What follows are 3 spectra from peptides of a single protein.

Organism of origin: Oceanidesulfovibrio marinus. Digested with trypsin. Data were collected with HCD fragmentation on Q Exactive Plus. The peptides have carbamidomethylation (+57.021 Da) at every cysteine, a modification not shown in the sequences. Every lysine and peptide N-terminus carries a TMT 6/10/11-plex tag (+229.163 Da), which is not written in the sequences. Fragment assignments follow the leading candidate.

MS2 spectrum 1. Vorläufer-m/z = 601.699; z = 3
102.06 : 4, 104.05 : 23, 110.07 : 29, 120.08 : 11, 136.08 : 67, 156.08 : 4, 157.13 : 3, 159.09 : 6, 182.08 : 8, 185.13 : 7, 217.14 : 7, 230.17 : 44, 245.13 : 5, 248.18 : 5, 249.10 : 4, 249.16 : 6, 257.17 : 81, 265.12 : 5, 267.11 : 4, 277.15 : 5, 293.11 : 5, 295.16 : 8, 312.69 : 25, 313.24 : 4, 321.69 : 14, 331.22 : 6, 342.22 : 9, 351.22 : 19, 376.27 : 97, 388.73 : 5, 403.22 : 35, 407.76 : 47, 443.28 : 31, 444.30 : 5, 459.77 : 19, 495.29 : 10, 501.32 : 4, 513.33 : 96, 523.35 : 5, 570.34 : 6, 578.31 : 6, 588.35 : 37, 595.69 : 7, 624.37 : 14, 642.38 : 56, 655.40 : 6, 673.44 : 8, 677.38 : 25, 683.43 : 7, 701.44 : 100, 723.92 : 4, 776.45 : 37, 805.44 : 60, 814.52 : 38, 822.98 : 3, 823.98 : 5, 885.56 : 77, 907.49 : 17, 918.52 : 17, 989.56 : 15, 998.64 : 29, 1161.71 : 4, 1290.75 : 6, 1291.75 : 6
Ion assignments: y1 at 376.27, y2 at 513.33, y2++ at 257.17, y3 at 642.38, y3++ at 321.69, y4 at 805.44, y4++ at 403.22, y5 at 918.52, y5++ at 459.77, y6 at 989.56, y6++ at 495.29, b1 at 331.22, b2 at 444.30, b3 at 501.32, b4 at 588.35, b5 at 701.44, b6 at 814.52, b7 at 885.56, b8 at 998.64, b9 at 1161.71, b10 at 1290.75, y3-H2O at 624.37, y3-H2O++ at 312.69, b4-H2O at 570.34, b5-H2O at 683.43, a5 at 673.44, p-H2O+++ at 595.69, int(IA-CO) at 157.13, int(IA) at 185.13, int(EH-H2O) at 249.10, int(LY-CO) at 249.16, int(YE-CO) at 265.12, int(EH) at 267.11, int(LY) at 277.15, int(YE) at 293.11, Imm-E at 102.06, Imm-H at 110.07, Imm-Y at 136.08, whole tag at 230.17, b10 13C at 1291.75
Plausible peptides:
1. TLGSLIALYEHK 0.99

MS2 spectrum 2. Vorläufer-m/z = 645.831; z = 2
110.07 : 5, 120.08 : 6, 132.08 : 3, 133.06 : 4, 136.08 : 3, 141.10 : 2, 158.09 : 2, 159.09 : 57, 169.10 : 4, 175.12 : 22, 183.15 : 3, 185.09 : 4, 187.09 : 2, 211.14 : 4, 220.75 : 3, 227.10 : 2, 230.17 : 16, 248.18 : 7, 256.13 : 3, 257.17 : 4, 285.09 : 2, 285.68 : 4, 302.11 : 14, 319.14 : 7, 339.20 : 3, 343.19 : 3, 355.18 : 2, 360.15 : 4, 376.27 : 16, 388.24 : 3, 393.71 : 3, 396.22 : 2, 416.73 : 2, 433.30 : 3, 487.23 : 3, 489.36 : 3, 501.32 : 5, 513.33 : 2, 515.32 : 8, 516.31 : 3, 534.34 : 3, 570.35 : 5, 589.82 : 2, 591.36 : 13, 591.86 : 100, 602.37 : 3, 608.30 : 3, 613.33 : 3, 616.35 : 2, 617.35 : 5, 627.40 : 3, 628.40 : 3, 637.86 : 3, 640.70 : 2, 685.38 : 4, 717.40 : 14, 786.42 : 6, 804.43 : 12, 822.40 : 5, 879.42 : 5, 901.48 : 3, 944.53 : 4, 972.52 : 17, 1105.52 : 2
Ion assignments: y1 at 133.06, y2 at 319.14, y4 at 487.23, b2 at 388.24, b3 at 501.32, b4 at 602.37, b5 at 717.40, b6 at 804.43, b7 at 901.48, b8 at 972.52, y2-NH3 at 302.11, b6-H2O at 786.42, a8 at 944.53, int(SPA) at 256.13, int(PAW) at 355.18, Imm-W at 159.09, whole tag at 230.17
Plausible peptides:
1. SALTDSPAWN 0.99

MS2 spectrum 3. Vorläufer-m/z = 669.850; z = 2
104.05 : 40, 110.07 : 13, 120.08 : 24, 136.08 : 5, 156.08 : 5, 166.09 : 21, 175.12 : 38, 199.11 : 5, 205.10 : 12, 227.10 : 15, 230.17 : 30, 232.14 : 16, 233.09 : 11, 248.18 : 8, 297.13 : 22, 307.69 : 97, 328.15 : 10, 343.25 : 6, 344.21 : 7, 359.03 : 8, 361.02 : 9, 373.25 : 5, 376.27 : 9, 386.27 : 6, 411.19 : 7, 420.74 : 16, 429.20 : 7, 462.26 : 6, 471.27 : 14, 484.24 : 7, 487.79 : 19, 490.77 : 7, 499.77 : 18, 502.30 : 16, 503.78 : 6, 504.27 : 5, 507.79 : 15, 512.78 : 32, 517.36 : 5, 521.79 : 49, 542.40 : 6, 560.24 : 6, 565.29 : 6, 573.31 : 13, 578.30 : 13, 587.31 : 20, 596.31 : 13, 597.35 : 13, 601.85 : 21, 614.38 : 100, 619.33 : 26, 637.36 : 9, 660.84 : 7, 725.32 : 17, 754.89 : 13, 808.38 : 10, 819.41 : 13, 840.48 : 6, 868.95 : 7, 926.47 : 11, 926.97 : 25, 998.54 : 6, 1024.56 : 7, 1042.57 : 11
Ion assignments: y1 at 166.09, y2 at 297.13, y6 at 725.32, b1 at 386.27, b3 at 614.38, b5 at 840.48, b5++ at 420.74, b6++ at 471.27, b7 at 1042.57, b7++ at 521.79, b8++ at 587.31, b3-NH3 at 597.35, b6-H2O++ at 462.26, b7-H2O at 1024.56, b7-H2O++ at 512.78, b8-H2O++ at 578.30, p-H2O++ at 660.84, int(PE-CO) at 199.11, int(TM-CO) at 205.10, int(PE) at 227.10, int(TM) at 233.09, int(PET) at 328.15, int(PETT) at 429.20, int(PETTM) at 560.24, Imm-M at 104.05, Imm-F at 120.08, whole tag at 230.17
Plausible peptides:
1. RLDPETTMF 0.99

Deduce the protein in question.
Glucose-6-phosphate isomerase (pgi, A0ABX6NKC6).

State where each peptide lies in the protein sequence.
SALTDSPAWN (2-11), RLDPETTMF (196-204), TLGSLIALYEHK (482-493).

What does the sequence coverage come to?
They cover 6% of the protein, 31 of its 552 residues.